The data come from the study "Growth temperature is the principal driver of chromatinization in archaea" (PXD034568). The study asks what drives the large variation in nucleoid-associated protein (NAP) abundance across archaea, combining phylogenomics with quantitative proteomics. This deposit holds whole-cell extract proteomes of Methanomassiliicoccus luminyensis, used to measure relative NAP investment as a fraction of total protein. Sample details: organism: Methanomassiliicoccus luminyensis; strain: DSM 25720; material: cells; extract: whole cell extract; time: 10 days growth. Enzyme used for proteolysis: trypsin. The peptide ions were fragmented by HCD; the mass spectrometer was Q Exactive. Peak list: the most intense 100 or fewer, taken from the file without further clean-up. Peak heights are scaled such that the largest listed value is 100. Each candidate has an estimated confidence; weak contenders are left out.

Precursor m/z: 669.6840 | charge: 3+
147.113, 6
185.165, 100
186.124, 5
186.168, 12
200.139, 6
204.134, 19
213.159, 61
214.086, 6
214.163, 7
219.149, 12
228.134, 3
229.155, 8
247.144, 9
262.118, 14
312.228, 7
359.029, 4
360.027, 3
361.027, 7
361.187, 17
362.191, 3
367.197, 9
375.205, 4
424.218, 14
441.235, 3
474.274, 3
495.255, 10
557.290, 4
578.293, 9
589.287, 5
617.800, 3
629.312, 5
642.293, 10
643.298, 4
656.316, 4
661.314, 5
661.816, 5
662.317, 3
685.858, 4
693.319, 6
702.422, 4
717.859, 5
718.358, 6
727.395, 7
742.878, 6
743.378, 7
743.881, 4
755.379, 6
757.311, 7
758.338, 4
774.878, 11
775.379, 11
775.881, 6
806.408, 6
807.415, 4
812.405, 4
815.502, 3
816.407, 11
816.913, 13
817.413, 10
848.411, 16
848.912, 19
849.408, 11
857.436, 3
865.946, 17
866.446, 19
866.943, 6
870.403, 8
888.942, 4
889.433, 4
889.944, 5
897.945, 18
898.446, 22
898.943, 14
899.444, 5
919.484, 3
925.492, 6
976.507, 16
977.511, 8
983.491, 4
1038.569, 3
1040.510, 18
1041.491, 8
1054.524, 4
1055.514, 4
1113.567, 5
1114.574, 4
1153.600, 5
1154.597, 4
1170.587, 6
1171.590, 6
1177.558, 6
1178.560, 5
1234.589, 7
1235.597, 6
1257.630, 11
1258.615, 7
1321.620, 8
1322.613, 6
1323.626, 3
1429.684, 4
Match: VIVFNLSGHGLLDMGGYSK
P(correct): 99%
Molecular formula: C91H143N23O26S
Calculated monoisotopic mass: 2006.0295 Da
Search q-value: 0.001
From protein: Tryptophan synthase beta chain (trpB, R9T513)
Residues: 411-429
Explained peaks:
ion	m/z
y1+	147.113
a2+	185.165
a2+ M+1	186.168
int. NL-CO	200.139
b2+	213.159
b2+ M+1	214.163
int. VF-CO	219.149
int. NL	228.134
int. VF	247.144
int. FN	262.118
b3+	312.228
int. VFN	361.187
int. VFN M+1	362.191
int. FNL	375.205
int. IVFN	474.274
y11++	589.287
y12++	617.800
y6+	642.293
y6+ M+1	643.298
y13++	661.314
y13++ M+1	661.816
y13++ M+2	662.317
y14++	717.859
y14++ M+1	718.358
y7+	757.311
y15++	774.878
y15++ M+1	775.379
y15++ M+2	775.881
y16++	848.411
y16++ M+1	848.912
y16++ M+2	849.408
y8+	870.403
y17-H2O++	888.942
y17++	897.945
y17++ M+1	898.446
y17++ M+2	898.943
y17++ M+3	899.444
y9+	983.491
y10+	1040.510
y11+	1177.558
y11+ M+1	1178.560
y12+	1234.589
y12+ M+1	1235.597
y13+	1321.620
y13+ M+1	1322.613
y13+ M+2	1323.626